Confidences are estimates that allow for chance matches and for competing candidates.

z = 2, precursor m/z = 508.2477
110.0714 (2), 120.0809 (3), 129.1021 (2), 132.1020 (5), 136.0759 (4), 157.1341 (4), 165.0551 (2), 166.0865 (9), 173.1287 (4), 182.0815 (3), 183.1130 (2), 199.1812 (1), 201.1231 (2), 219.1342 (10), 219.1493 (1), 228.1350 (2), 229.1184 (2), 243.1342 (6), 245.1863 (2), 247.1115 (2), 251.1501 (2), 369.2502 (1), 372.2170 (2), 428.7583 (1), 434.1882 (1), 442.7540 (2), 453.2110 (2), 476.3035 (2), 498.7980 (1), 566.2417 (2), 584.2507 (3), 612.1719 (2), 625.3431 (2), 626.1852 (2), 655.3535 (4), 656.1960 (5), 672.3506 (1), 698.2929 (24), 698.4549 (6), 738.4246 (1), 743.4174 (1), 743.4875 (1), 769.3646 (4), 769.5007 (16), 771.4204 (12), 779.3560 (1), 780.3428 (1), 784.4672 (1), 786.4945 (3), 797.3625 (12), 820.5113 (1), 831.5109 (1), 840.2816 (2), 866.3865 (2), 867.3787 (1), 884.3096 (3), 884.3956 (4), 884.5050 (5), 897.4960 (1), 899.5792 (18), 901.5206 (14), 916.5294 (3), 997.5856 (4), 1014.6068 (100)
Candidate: HLDSMNVSL (confidence 99%)
Precursor error: +0.4 ppm
Protein: Intermembrane lipid transfer protein VPS13C (VPS13C, Q709C8)
Organism: Homo sapiens
Measured neutral mass: 1014.481 Da
Identified fragments:
132.10	y1
219.13	y2
251.15	b2
453.21	b4
584.25	b5
698.29	b6
797.36	b7
884.40	b8
201.12	y2-18
566.24	b5-18
779.36	b7-18
780.34	b7-17
866.39	b8-18
434.19	b8-17(2+)
769.36	a7
110.07	imm. H
Looks chimeric with: VM(+15.99)APRTVLL (2+, m/z 508.30): y2 245.19, b2 247.11, b6 672.35, y6 698.45, b7 771.42, b8 884.51, y8 916.53

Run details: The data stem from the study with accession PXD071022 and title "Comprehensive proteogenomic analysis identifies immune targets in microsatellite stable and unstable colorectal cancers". This one is from Homo sapiens. Sample conditions: material: primary tumor tissue (colon); clinical group: colorectal adenocarcinoma; extract: HLA class I peptides (W6/32 immunoprecipitation). The peptides went into the measurement without being digested by a protease. Instrument for these spectra: Orbitrap Ascend.